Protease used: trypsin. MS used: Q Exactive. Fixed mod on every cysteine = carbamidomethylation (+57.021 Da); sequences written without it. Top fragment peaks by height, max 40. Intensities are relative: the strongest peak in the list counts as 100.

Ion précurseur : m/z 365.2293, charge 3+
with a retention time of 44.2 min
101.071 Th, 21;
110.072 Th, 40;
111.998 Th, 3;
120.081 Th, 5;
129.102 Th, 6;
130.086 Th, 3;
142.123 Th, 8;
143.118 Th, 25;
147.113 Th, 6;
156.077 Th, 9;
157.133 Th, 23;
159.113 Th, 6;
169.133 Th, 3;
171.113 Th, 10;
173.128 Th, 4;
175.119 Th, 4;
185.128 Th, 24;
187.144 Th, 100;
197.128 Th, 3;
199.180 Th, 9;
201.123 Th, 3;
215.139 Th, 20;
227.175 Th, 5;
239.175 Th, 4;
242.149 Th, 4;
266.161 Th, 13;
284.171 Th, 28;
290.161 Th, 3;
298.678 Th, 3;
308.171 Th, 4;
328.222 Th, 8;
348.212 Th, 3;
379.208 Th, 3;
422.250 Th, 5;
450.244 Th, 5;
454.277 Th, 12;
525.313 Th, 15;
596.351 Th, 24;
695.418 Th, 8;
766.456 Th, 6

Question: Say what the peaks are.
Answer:
mz,ion
110.072,Imm-H
129.102,y1-H2O+
130.086,y1-NH3+
143.118,int AV-CO
147.113,y1+
157.133,int LA-CO
171.113,int AV
185.128,int LA
187.144,a2+
197.128,b2-H2O+
199.180,int LL-CO
215.139,b2+
227.175,int LL
242.149,int AVA
266.161,y2-H2O+
284.171,y2+
298.678,y6++
308.171,int GLH
328.222,b3+
348.212,y7++
379.208,int AGLH
454.277,y4+
525.313,y5+
596.351,y6+
695.418,y7+
766.456,y8+

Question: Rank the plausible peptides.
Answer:
1) TLLAVAAGLHK, very high, 99%

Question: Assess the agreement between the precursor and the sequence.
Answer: By calculation the m/z is 365.2291, which means an error of +0.5 ppm.

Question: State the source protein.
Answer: Nucleotide binding protein, PINc (SEA0005, Q935Z1), residues 258 to 268; it is shared, with other genes numbering 1.

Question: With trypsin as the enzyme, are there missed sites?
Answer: Zero missed sites.

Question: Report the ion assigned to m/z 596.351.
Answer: What appears at m/z 596.351 is y6+, namely the last 6 residues (AAGLHK), charge 1+.